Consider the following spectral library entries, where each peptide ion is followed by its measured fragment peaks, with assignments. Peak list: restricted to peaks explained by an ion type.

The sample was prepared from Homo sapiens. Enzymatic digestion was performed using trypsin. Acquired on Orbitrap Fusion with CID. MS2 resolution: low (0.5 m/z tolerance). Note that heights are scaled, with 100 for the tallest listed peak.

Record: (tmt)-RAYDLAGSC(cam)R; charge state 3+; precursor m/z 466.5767
[
332.35|10.4 (y6++)
368.29|100.0 (b4++)
479.23|10.0 (y4)
480.36|2.3 (y4 iso1)
488.85|3.6 (b7++)
550.22|10.0 (y5)
612.38|7.0 (b9++)
663.30|30.9 (y6)
664.35|6.8 (y6 iso1)
]
Match probability: 0.99